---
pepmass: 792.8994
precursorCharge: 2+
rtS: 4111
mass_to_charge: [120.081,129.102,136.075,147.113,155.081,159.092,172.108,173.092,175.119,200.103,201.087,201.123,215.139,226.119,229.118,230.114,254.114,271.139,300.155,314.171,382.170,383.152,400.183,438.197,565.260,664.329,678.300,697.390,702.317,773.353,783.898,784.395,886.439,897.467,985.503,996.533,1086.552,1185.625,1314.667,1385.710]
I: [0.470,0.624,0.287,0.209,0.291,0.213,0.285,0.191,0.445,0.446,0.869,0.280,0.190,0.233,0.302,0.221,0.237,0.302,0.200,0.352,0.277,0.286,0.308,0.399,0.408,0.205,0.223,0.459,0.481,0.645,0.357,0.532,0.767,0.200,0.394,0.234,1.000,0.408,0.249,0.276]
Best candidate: QAAEVTVLAHMAGMR [0.99]
Mods: none; Molecular formula: C66H113N21O20S2; Error: -4.4 ppm; Explained intensity: 67%; Bonds covered: 10 of 14; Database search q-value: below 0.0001; Measured neutral mass: 1583.784 Da; Residues whose order the peaks leave open: Q1-A2, M11-M14
Peak assignments: 1086.552 y_10+, 201.087 int AE, 886.439 y_8+, 773.353 y_7+, 784.395 precursor-NH3++, 702.317 y_6+, 200.103 b_2+, 175.119 y_1+, 1185.625 y_11+, 565.260 y_5+, 985.503 y_9+, 783.898 precursor-H2O++, 400.183 b_4+, 271.139 b_3+, 229.118 int EV, 383.152 b_4-NH3+, 172.108 a_2+, 201.123 int VT, 382.170 b_4-H2O+, 1385.710 y_13+, 1314.667 y_12+, 254.114 b_3-NH3+, 300.155 int AEV, 173.092 int AE-CO

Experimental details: Species: Myxococcus xanthus DK 1622. The sample: strain: DK1622 derivative. Proteolytic enzyme: trypsin. Tandem mass spectra were obtained on Q Exactive.